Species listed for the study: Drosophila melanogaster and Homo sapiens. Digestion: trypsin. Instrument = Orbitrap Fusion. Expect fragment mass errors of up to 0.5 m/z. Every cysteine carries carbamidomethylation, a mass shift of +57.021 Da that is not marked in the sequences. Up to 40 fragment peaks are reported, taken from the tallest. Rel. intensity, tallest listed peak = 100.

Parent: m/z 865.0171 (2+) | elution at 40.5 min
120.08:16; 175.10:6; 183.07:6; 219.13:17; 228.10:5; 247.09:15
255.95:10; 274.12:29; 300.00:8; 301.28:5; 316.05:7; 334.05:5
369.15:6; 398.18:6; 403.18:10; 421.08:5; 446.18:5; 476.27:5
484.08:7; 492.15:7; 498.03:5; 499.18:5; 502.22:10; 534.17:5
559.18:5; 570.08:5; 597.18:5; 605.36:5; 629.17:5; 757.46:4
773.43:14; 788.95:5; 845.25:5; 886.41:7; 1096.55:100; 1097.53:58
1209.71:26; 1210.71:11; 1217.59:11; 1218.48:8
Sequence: FVSSVLPLITLIGDVR
Probability: 99%
Elemental formula: C81H137N19O22 | Calculated monoisotopic mass: 1728.0186 Da | Bond coverage: 11 of 15 | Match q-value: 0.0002 | Precursor neutral mass: 1728.020 Da | Residues the ladder does not order: F1-V2, P7-L8, T10-L11, G13-D14
Fragment ions:
y1 175.10
a2 219.13
b2 247.09
y2 274.12
b3-H2O 316.05
b3 334.05
b4-H2O 403.18
b4 421.08
y4 446.18
a5 492.15
b5-H2O 502.22
y5 559.18
y7 773.43
y8 886.41
y10 1096.55
y10 M+1 1097.53
y11 1209.71
y11 M+1 1210.71